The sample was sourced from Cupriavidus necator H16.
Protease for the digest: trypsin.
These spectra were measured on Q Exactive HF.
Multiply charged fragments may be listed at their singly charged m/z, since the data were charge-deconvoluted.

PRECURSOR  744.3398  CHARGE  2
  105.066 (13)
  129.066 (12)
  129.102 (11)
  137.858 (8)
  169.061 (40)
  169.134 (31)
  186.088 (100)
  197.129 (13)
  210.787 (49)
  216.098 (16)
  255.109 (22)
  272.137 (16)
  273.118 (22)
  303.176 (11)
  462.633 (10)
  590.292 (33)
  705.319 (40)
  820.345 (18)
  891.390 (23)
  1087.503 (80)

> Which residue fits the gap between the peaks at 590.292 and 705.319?
The gap comes to 115.027. The residue that fits is asparagine (N) with deamidation, residue mass 115.027.

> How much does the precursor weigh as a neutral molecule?
1486.665 Da. Working: subtract the proton mass 1.00728 from the m/z, then multiply by 2.

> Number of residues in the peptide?
15 amino acid residues.

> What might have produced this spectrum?
GQSQPVADN(deam)GTEAGR
Reliability: high

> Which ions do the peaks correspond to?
[(186.088, "b2"), (1087.503, "y11"), (169.061, "b2-17"), (705.319, "y7"), (590.292, "y6"), (169.134, "int. PV-28"), (891.390, "y9"), (273.118, "b3"), (255.109, "b3-18"), (820.345, "y8"), (216.098, "int. QS"), (197.129, "int. PV"), (129.066, "int. AG"), (303.176, "y3")]

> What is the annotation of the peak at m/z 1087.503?
It is y11 at m/z 1087.503: the last 11 residues (PVADNGTEAGR), charge 1+.

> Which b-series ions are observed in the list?
b2 and b3.